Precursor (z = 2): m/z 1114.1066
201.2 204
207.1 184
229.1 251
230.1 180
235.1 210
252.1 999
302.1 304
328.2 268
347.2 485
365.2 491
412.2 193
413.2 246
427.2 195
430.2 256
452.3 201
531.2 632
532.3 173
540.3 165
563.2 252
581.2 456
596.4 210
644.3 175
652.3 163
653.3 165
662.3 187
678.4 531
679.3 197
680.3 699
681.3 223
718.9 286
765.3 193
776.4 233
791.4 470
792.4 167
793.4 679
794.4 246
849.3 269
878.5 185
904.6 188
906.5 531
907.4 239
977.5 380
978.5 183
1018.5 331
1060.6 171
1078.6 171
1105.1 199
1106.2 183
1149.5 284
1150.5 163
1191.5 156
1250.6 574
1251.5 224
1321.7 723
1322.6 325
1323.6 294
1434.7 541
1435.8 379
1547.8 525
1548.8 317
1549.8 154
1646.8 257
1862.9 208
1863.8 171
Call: HNLSEVLLATMNILFTQFK(+8.01) 99%
PTMs: a heavy SILAC label on K19
Elemental formula: C96[13C]6H163N23[15N]2O28S
Calculated mass: 2226.1962 Da
Precursor mass error: +1.1 ppm
Intensity explained: 87%
Bond coverage: 16 of 18
Taxon: Homo sapiens
Neutral mass: 2226.199 Da
Order not fixed by the main ion series: H1-N2, F18-K19
Identified fragments:
  235.1 b_2-NH3
  252.1 b_2
  302.1 y_2
  347.2 b_3-H2O
  365.2 b_3
  412.2 y_3-H2O
  413.2 y_3-NH3
  430.2 y_3
  452.3 b_4
  531.2 y_4
  532.3 y_4 13C
  563.2 b_5-H2O
  581.2 b_5
  652.3 a_6 or y_11-H2O++
  662.3 b_6-H2O
  678.4 y_5
  679.3 y_5 13C
  680.3 b_6
  681.3 b_6 13C
  718.9 b_13++
  765.3 a_7
  776.4 b_7-NH3
  791.4 y_6
  792.4 y_6 13C
  793.4 b_7
  794.4 b_7 13C
  878.5 a_8
  904.6 y_7
  906.5 b_8
  907.4 b_8 13C
  977.5 b_9
  978.5 b_9 13C
  1018.5 y_8
  1060.6 b_10-H2O
  1078.6 b_10
  1105.1 p-H2O++
  1149.5 y_9
  1150.5 y_9 13C
  1191.5 b_11-H2O
  1250.6 y_10
  1251.5 y_10 13C
  1321.7 y_11
  1322.6 y_11 13C
  1323.6 b_12
  1434.7 y_12
  1435.8 y_12 13C
  1547.8 y_13
  1548.8 y_13 13C
  1646.8 y_14
  1862.9 y_16
  1863.8 y_16 13C

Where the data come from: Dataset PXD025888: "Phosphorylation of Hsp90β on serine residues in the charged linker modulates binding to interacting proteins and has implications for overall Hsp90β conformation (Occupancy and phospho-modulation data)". This one is from Homo sapiens. Instrument used: Orbitrap Fusion. Fragment m/z values are accurate only to about 0.5.